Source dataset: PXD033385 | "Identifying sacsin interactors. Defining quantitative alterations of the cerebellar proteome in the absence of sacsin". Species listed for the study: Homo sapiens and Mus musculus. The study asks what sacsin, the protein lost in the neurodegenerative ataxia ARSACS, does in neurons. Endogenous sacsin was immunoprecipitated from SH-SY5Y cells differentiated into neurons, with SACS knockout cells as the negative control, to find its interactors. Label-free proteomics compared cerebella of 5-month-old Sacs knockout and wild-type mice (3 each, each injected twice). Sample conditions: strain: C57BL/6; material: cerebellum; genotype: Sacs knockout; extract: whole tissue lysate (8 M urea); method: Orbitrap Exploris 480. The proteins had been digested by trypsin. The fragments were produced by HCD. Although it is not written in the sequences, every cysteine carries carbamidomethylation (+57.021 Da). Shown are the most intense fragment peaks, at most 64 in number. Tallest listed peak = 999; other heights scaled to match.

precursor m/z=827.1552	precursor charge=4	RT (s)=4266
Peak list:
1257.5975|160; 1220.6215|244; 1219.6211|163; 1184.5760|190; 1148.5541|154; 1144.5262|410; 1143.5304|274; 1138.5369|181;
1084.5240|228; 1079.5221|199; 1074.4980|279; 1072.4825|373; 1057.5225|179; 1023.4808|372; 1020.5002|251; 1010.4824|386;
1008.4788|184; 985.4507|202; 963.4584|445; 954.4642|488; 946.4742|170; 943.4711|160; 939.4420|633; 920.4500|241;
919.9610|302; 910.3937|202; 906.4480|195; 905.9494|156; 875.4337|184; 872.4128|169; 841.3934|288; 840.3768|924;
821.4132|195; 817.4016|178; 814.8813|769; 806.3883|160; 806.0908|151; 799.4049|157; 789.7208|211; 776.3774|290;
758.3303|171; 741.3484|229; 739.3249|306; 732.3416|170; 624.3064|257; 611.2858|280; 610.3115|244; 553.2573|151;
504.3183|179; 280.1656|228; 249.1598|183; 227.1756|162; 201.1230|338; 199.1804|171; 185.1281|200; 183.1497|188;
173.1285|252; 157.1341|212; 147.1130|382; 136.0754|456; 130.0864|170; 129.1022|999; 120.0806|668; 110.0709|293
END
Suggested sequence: GQEHTIDELKQDSFPISLEQAVTDAAM(+15.99)TSK (90%)
Error: +4.5 ppm
From protein: Microtubule-associated protein 2 (Map2, P20357)
Protein positions: 484-513
Taxon: Mus musculus
Measured neutral mass: 3304.592 Da
Residues whose order the peaks leave open: G1-E8, K10-S13, P15-I16, L18-E19, A26-S29
Fragment assignments: Imm-H 110.07; Imm-F 120.08; y1-H2O 129.10; y1-NH3 130.09; y1 147.11; internal-IS-CO 173.13; internal-IS 201.12; y5 553.26; y6 624.31; b13-H2O(2+) 732.34; y7 739.32; b13(2+) 741.35; y8-CH4SO 776.38; b21(3+) 789.72; y22(3+) 799.40; b14(2+) 814.88; y8 840.38; b8 910.39; b16(2+) 919.96; y9 939.44; b17-H2O(2+) 954.46; b17(2+) 963.46; y10 1010.48; b9 1023.48; b19(2+) 1084.52; y11 1138.54; b20(2+) 1148.55
Probably co-isolated: IYKVPSTETEALASNLM(+15.99)GMFEK (3+, m/z 825.74): b4 504.32; y5 611.29; y8 985.45; y9 1072.48; b11 1219.62